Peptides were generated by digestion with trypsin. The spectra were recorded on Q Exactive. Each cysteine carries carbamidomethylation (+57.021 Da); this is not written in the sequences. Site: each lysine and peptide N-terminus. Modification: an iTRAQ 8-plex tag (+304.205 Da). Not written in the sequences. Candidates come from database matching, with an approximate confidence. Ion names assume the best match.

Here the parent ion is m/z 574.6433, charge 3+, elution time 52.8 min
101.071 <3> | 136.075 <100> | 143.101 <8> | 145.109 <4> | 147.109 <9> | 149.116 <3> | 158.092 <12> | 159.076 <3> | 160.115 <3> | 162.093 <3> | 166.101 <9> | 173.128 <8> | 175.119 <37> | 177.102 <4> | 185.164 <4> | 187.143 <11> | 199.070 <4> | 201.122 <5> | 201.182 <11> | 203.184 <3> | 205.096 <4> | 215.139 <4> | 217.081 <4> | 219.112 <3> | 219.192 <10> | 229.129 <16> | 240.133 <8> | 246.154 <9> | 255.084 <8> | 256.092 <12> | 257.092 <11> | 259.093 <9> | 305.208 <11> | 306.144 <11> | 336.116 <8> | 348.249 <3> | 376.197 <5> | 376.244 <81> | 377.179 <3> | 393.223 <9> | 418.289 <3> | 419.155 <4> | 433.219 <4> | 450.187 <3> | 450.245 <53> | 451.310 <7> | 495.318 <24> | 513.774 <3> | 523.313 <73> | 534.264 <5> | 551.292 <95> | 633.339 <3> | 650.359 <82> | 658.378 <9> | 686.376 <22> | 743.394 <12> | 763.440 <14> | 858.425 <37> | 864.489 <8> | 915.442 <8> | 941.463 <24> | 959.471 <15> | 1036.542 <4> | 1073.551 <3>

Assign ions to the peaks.
Imm-Y	136.075
y5	551.292
y6	650.359
b1	376.244
b2	523.313
y4	450.245
y1	175.119
b5	858.425
a2	495.318
b6-H2O	941.463
b3	686.376
y2-NH3	229.129
b6	959.471
y7	763.440
b4	743.394
y1-NH3	158.092
TGF internal	306.144
TL-CO internal	187.143
y3	393.223
a3	658.378
y2	246.154
y8	864.489
VT-CO internal	173.128
YGD internal	336.116
y3-NH3	376.197
y5-NH3	534.264
VT internal	201.122
DT internal	217.081
GF internal	205.096
DT-H2O internal	199.070
y10	1036.542
GF-CO internal	177.102
TL internal	215.139
y4-NH3	433.219
a1	348.249
FA internal	219.112
y6-NH3	633.339
TG internal	159.076
TGFA internal	377.179

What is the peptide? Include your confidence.
AFYGDTLVTGFAR (99%)

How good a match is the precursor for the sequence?
Theory gives m/z 574.6437; the error is then -0.6 ppm.

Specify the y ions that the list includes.
y1, y2, y3, y4, y5, y6, y7, y8 and y10.

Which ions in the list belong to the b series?
b1, b2, b3, b4, b5 and b6.

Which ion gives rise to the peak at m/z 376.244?
The peak at m/z 376.244 belongs to b1, i.e. the first residue (A), charge 1+.